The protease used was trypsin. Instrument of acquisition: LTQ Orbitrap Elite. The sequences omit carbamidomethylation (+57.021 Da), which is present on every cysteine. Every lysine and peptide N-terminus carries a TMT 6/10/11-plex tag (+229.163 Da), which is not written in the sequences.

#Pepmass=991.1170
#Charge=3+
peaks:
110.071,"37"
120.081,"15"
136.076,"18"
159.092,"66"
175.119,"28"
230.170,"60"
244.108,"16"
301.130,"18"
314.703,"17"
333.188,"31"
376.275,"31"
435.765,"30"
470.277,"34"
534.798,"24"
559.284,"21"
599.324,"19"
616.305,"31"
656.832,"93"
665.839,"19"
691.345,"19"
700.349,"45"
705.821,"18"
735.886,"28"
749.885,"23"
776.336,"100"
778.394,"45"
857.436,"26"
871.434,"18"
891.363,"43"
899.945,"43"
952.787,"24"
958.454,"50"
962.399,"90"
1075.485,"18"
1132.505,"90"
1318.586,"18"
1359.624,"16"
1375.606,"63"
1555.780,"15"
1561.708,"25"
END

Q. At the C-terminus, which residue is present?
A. R, that is, arginine.

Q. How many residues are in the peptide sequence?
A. 24 residues long.

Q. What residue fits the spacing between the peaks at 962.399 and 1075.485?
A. Difference 113.086, in line with leucine or isoleucine (L/I) (residue mass 113.084).

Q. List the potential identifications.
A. {"LERLES(ph)EEDSVGWGIADCGPEASR": "secure, 99%"}

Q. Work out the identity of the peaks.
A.
imm W 159.092
y1 175.119
tag ion 230.170
GW internal 244.108
GWG internal 301.130
b3++ 314.703
y3 333.188
b5++ 435.765
b6-H3PO4++ 470.277
b7-H3PO4++ 534.798
y5 559.284
b8-H3PO4++ 599.324
y6 616.305
b9-H3PO4++ 656.832
b10-H3PO4++ 700.349
b9++ 705.821
b11-H3PO4++ 749.885
y7 776.336
b12-H3PO4++ 778.394
b13-H3PO4++ 871.434
y8 891.363
b14-H3PO4++ 899.945
parent-H3PO4+++ 958.454
y9 962.399
y10 1075.485
y11 1132.505
y12 1318.586
y13 1375.606
b12-H3PO4 1555.780
y15 1561.708

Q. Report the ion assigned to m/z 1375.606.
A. The ion at m/z 1375.606 is y13, corresponding to the last 13 residues (GWGIADCGPEASR), charge 1+.

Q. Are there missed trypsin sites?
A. 1: after R3.